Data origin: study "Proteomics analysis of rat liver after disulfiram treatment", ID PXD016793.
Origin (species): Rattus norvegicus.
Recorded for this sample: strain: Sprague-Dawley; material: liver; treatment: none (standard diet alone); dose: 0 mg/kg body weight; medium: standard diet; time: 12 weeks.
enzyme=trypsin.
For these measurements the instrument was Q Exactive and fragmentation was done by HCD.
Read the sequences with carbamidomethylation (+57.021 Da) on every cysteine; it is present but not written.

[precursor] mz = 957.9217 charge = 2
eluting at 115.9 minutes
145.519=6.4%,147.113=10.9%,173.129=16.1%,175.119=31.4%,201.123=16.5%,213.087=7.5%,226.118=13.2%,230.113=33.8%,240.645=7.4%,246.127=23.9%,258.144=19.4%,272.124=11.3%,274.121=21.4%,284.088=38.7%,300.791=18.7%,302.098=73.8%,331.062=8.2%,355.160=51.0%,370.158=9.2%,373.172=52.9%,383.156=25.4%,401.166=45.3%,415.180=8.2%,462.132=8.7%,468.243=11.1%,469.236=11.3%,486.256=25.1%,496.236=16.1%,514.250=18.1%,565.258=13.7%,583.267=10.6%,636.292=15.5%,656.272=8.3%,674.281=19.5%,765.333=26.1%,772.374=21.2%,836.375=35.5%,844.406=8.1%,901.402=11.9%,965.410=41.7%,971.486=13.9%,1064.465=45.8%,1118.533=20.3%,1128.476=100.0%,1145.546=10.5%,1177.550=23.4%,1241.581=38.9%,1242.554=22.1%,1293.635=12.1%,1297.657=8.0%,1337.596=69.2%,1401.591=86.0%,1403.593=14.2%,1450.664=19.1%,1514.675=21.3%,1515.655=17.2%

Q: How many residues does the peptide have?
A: 15 residues in total.

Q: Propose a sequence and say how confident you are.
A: EGDVICIYEAEM[Oxidation]QWR
Assignment confidence: 0.99

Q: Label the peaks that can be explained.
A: 175.119 is y1+; 636.292 is y4+; 765.333 is y5+; 836.375 is y6+; 965.410 is y7+; 1128.476 is y8+; 1401.591 is y10+; 1514.675 is y11+; 302.098 is b3+; 401.166 is b4+; 514.250 is b5+; 674.281 is b6+; 772.374 is y6-CH4SO+; 1337.596 is y10-CH4SO+; 284.088 is b3-H2O+; 383.156 is b4-H2O+; 496.236 is b5-H2O+; 656.272 is b6-H2O+; 373.172 is a4+; 486.256 is a5+; 246.127 is IC-CO internal; 272.124 is GDV internal; 274.121 is IC internal

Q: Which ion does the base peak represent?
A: The identity of the m/z 1128.476 peak is y8+: the last 8 residues (YEAEMQWR), charge 1+.

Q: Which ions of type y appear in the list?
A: y1, y4, y5, y6, y7, y8, y10 and y11.

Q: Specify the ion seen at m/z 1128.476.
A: The identity of the m/z 1128.476 peak is y8+: the last 8 residues (YEAEMQWR), charge 1+.